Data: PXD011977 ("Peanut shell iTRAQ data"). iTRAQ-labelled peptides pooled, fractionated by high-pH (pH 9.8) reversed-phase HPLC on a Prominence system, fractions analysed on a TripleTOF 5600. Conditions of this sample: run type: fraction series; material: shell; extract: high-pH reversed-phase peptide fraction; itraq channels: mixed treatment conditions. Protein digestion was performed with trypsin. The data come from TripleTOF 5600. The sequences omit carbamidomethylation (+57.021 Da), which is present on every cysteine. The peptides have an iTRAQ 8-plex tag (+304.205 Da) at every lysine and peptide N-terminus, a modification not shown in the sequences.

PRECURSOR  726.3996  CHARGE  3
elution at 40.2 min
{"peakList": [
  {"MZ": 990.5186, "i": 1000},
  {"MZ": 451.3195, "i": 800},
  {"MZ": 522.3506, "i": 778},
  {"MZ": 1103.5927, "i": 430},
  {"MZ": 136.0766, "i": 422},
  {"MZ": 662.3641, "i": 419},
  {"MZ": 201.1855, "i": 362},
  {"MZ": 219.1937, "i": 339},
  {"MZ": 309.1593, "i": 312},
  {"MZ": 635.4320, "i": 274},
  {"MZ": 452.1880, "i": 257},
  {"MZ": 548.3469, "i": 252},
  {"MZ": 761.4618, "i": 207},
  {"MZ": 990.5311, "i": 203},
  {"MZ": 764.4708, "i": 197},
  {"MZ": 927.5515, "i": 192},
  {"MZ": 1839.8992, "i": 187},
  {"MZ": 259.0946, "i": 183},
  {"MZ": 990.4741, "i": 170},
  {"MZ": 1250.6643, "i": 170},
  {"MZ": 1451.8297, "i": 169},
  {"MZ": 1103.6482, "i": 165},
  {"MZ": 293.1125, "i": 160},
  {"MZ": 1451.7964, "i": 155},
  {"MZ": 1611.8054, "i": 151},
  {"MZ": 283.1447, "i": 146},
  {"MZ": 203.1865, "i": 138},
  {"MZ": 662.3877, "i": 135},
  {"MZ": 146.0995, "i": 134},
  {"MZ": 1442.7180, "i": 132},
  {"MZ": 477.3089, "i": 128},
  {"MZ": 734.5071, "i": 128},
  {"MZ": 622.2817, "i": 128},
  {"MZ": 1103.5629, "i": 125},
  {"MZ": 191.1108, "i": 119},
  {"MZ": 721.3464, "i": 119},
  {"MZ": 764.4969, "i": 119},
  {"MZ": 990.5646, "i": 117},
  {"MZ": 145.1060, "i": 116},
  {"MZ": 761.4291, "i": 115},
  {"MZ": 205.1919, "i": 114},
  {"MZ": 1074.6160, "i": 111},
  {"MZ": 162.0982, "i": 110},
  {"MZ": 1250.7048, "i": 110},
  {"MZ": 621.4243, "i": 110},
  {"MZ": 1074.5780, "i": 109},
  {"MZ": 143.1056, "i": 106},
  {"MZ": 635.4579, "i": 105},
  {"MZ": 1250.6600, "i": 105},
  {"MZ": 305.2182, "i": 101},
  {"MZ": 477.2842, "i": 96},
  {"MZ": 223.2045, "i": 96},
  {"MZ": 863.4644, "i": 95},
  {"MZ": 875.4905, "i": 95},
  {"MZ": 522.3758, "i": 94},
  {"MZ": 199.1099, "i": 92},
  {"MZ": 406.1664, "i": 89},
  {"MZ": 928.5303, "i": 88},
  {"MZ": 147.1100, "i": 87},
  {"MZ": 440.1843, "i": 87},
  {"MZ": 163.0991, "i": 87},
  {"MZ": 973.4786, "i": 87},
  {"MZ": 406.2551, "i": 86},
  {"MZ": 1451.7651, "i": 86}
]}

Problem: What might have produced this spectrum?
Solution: {"TAANVNDIFYEIAK": "99%"}

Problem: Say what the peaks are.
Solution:
451.3195	y1
522.3506	y2
635.4320	y3
764.4708	y4
927.5515	y5
1074.6160	y6
406.2551	b1
662.3877	b4
875.4905	b6
990.5186	b7
1103.5927	b8
1250.6643	b9
973.4786	b7-NH3
440.1843	internal FYE
136.0766	imm(Y)